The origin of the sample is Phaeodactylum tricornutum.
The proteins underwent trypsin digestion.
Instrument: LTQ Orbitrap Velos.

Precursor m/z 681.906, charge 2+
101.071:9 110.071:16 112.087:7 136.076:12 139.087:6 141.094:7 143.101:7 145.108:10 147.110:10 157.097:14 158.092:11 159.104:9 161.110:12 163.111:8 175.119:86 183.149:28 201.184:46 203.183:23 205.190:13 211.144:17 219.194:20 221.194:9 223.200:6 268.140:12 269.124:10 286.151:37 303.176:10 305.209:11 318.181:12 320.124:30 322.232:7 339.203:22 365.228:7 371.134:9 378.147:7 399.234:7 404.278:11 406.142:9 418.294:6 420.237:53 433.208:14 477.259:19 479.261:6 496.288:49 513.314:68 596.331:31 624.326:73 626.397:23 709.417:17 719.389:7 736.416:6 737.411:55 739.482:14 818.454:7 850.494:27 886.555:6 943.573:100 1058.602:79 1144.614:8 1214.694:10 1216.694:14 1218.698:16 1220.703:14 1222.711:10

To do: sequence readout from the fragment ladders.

Precursor record: m/z 681.906 | charge 2+ | neutral mass 1361.797 Da.

y ions, from the C-terminus, starting at water plus a proton (19.018):
y1 175.119: +156.101 = R
y2 303.176: +128.057 = Q
y4 513.314: +210.138 = perhaps L/I + P (order unknown)
y5 626.397: +113.083 = L/I
y6 739.482: +113.085 = L/I
y7 886.555: +147.073 = F
y8 943.573: +57.018 = G
Delta (MH+ - last y): 419.23 = D with the terminal +304.21

b series, read from the N-terminus, starting from a proton (1.007):
b1 420.237: +419.230 = D with the terminal +304.21
b2 477.259: +57.022 = G
b3 624.326: +147.067 = F
b4 737.411: +113.085 = L/I
b5 850.494: +113.083 = L/I

Result: (itraq8)-DGFLL{210.138}QR, incomplete where a mass is shown. Read L as L or I.

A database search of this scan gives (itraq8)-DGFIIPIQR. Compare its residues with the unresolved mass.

- PI: calculated 210.137, observed 210.138
Its calculated mass is 1361.797 Da, and the precursor gives 1361.797.

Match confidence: secure
What each peak is: 943.573 y8, 175.119 y1, 624.326 b3, 513.314 y4, 737.411 b4, 420.237 b1, 496.288 y4-NH3, 286.151 y2-NH3, 596.331 a3, 183.149 IP-CO internal, 850.494 b5, 626.397 y5, 339.203 PIQ internal, 477.259 b2, 709.417 a4, 211.144 IP internal, 739.482 y6, 318.181 GFI internal, 305.209 whole tag, 158.092 y1-NH3, 303.176 y2, 101.071 immonium Q, 112.087 immonium R-NH3, 399.234 y3-NH3, 886.555 y7